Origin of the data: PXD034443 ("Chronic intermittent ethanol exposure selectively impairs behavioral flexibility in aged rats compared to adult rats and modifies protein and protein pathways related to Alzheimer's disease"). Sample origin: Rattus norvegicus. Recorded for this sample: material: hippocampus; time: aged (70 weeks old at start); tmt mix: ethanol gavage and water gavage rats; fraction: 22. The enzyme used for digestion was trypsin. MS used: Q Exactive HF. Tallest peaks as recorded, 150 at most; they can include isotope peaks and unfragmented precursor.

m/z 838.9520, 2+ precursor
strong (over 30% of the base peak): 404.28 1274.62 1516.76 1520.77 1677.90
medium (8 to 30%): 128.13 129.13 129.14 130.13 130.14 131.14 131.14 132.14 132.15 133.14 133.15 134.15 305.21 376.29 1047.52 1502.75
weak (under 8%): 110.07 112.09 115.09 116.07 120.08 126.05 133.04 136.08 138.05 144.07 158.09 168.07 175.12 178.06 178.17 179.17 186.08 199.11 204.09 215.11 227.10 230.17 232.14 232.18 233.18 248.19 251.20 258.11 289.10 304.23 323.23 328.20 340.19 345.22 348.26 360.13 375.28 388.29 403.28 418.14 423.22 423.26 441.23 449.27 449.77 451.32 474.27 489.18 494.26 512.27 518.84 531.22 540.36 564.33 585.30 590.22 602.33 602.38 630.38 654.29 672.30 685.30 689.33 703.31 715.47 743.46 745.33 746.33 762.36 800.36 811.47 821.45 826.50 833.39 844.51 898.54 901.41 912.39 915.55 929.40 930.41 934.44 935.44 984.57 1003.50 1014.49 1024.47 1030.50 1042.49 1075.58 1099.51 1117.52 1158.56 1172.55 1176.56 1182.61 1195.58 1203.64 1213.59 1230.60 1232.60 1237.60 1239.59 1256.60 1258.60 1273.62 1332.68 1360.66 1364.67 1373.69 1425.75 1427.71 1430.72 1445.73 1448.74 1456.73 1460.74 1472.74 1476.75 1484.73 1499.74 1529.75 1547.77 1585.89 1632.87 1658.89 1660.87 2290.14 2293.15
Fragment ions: 175.12 y1, 232.14 y2, 345.22 y3, 474.27 y4, 602.33 y5, 762.36 y6, 833.39 y7, 934.44 y8, 1047.52 y9, 1176.56 y10, 1273.62 y11, 404.28 b1, 630.38 b3, 743.46 b4, 844.51 b5, 915.55 b6, 1075.58 b7, 1203.64 b8, 1332.68 b9, 158.09 y1-NH3, 215.11 y2-NH3, 328.20 y3-NH3, 585.30 y5-NH3, 745.33 y6-NH3, 1030.50 y9-NH3, 1158.56 y10-H2O, 1256.60 y11-NH3, 826.50 b5-H2O, 376.29 a1, 602.38 a3, 715.47 a4, 340.19 internal PEL, 360.13 internal AC(+57.02)Q, 418.14 internal C(+57.02)QE, 441.23 internal PELT, 489.18 internal AC(+57.02)QE, 512.27 internal PELTA, 531.22 internal C(+57.02)QEL, 672.30 internal PELTAC(+57.02), 112.09 imm(R-NH3), 133.04 imm(C(cam)), 305.21 whole tag, 128.13 reporter, 129.13 reporter, 129.14 reporter, 130.13 reporter, 130.14 reporter, 131.14 reporter, 131.14 reporter, 132.14 reporter, 132.15 reporter, 133.14 reporter, 133.15 reporter, 134.15 reporter
Best candidate: (+304.21)-VPELTAC(+57.02)QELGR (secure)
Mods: a TMTpro tag on the N-terminus and carbamidomethylation on C7; Elemental formula: C65[13C]7H122N18[15N]2O23S; Theoretical neutral mass: 1675.8888 Da; Explained intensity: 52%; Neutral mass: 1675.889 Da